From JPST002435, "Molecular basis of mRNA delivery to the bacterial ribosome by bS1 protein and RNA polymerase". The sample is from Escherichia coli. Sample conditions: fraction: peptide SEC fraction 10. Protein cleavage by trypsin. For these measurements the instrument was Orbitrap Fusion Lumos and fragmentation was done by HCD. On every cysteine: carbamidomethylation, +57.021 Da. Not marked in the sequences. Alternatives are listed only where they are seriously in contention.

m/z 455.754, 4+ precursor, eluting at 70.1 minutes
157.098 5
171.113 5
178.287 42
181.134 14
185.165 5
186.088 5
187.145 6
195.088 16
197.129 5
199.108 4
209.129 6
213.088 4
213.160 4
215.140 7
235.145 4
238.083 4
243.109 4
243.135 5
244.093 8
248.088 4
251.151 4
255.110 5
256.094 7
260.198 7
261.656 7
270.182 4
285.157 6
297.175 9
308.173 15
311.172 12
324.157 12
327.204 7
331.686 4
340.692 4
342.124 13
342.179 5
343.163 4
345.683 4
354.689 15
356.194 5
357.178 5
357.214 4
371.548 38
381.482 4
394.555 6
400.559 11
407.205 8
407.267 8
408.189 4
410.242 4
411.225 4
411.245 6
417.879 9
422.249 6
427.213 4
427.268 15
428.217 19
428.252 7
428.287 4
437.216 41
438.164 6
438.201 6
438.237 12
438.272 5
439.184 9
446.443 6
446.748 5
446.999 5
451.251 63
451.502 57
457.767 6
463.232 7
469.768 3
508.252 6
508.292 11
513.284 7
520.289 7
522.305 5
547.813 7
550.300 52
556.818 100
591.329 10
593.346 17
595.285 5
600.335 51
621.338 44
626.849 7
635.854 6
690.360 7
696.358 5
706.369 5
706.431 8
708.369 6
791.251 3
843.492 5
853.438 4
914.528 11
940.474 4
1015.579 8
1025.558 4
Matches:
1) GHIELASPTAHIWFLK (almost certain, 99%)
Chemical formula: C87H130N22O21 | Share of listed intensity explained: 65% | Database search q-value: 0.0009 | Source protein: DNA-directed RNA polymerase subunit beta' (rpoC, P0A8T8) | Residues: 103-118 | Order taken from the database: G1-H2, L15-K16
Labelled peaks: 260.198: y2; 407.267: y3; 593.346: y4; 297.175: y4^2+; 706.431: y5; 843.492: y6; 422.249: y6^2+; 914.528: y7; 457.767: y7^2+; 1015.579: y8; 508.292: y8^2+; 556.818: y9^2+; 371.548: y9^3+; 600.335: y10^2+; 400.559: y10^3+; 635.854: y11^2+; 195.088: b2; 308.173: b3; 437.216: b4; 550.300: b5; 621.338: b6; 311.172: b6^2+; 708.369: b7; 354.689: b7^2+; 547.813: y9-H2O^2+; 591.329: y10-H2O^2+; 626.849: y11-H2O^2+; 690.360: b7-H2O; 345.683: b7-H2O^2+; 522.305: a5; 451.251: precursor-H2O^4+; 451.502: precursor-NH3^4+; 171.113: internal PT-CO; 199.108: internal PT; 215.140: internal IE-CO; 243.135: internal IE; 251.151: internal HI; 357.178: internal ASPT; 407.205: internal PTAH; 520.289: internal PTAHI; 706.369: internal PTAHIW